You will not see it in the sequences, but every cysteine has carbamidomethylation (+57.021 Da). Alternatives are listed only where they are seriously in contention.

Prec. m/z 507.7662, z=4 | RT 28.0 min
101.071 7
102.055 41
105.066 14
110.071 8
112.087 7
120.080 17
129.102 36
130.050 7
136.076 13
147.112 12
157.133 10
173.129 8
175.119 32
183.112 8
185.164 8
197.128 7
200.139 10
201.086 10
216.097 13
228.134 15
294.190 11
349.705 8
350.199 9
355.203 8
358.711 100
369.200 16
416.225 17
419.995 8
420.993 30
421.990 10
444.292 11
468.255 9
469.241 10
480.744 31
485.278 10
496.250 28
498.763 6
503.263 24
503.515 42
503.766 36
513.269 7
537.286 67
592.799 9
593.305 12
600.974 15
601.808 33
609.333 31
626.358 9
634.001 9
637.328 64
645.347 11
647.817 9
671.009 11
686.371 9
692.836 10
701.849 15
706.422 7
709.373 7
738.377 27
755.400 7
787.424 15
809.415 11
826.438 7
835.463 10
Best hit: QVRELEAELEDERKQR
Confidence: secure
Modifications: none
Formula: C83H142N28O31
Calculated monoisotopic mass: 2027.0396 Da
Precursor mass error: -1.9 ppm
Explained intensity: 72%
Bond coverage: 12 of 15
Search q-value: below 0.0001
Protein match: Myosin-10 (MYH10, P35580)
Residues: 1597-1612
Protein's organism: Homo sapiens
Measured neutral mass: 2027.036 Da
Order taken from the database: R3-E4, R13-Q15
Peak assignments:
- a1+, 101.071
- immonium E, 102.055
- immonium R-NH3, 112.087
- y1+, 175.119
- a2+, 200.139
- int(EA), 201.086
- b2+, 228.134
- y4++, 294.190
- y5-H2O++, 349.705
- y5-NH3++, 350.199
- y5++, 358.711
- b6-H2O++, 369.200
- y6++, 416.225
- b8-H2O++, 469.241
- y7++, 480.744
- a4+, 485.278
- b4-NH3+, 496.250
- parent-H2O++++, 503.263
- parent-NH3++++, 503.515
- parent-NH3++++ M+1, 503.766
- b4+, 513.269
- y8++, 537.286
- y9-H2O++, 592.799
- y9-NH3++, 593.305
- y14+++, 600.974
- y9++, 601.808
- b5-NH3+, 609.333
- b5+, 626.358
- y15+++, 634.001
- y10++, 637.328
- b11-H2O++, 647.817
- y11-H2O++, 692.836
- y11++, 701.849
- b6-NH3+, 738.377
- b6+, 755.400
- b7-NH3+, 809.415
- b7+, 826.438

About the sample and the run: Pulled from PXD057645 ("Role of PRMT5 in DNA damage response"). The sample derives from Homo sapiens. The study examines PRMT5, a symmetric arginine dimethyltransferase, and its interacting nuclear and mitochondrial proteins in human cells, and evaluates arginine methylation of these partners. Experimental condition: treatment: untreated. The sample was digested using trypsin. Run on Orbitrap Exploris 240, fragmented with HCD.